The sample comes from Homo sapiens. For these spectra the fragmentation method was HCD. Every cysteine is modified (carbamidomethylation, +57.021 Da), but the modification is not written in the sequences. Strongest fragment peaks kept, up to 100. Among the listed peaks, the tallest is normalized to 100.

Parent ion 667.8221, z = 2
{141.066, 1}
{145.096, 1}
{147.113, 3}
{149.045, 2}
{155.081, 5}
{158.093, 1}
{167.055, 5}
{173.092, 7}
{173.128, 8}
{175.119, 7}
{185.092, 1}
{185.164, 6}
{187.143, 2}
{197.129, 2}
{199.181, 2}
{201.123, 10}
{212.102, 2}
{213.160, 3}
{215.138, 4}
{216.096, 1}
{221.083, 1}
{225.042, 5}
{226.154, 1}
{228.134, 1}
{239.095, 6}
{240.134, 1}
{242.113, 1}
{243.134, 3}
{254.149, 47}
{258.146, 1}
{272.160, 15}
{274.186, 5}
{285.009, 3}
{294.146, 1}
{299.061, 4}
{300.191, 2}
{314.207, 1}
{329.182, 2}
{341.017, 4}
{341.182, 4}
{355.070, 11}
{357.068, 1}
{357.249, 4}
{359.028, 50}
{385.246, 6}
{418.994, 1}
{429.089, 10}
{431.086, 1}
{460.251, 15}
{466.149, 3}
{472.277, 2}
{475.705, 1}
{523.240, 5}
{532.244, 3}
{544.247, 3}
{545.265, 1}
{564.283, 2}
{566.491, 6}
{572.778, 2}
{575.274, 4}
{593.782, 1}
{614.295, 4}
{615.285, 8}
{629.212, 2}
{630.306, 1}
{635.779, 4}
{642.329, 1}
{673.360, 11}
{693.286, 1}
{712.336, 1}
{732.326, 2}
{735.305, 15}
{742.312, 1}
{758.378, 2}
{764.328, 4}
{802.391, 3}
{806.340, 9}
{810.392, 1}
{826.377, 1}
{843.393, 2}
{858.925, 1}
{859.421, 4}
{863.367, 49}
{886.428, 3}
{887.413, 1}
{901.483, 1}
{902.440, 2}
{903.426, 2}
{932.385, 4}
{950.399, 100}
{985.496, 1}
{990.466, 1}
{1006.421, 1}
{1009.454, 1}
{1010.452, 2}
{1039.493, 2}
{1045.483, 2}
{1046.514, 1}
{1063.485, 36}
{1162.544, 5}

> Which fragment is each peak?
a2 = 145.096, b2-H2O = 155.081, y1-NH3 = 158.093, b2 = 173.092, int(TV-CO) = 173.128, y1 = 175.119, int(VL-CO) = 185.164, int(TV) = 201.123, int(VL) = 213.160, int(SGA) = 216.096, int(LSG-H2O) = 240.134, b3-H2O = 254.149, int(LSG) = 258.146, b3 = 272.160, y2 = 274.186, int(VLS) = 300.191, int(TVL) = 314.207, int(LSGA) = 329.182, a4 = 357.249, b4 = 385.246, y4 = 460.251, b5 = 472.277, y9^2 = 475.705, y10-H2O^2 = 523.240, y10^2 = 532.244, y11-H2O^2 = 572.778, y5 = 575.274, y6 = 735.305, y7 = 806.340, y8 = 863.367, y9-H2O = 932.385, y9 = 950.399, y10-H2O = 1045.483, y10 = 1063.485, y11 = 1162.544

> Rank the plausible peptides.
ATVLSGACDGEVR, probability 0.99

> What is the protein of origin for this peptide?
DDB1- and CUL4-associated factor 13 (DCAF13, Q9NV06), residues 80 to 92.

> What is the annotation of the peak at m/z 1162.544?
That's y11 at m/z 1162.544, in other words the last 11 residues (VLSGACDGEVR), charge 1+.

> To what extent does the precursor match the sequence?
The calculated m/z comes out at 667.8221, for an error of 0.0 ppm.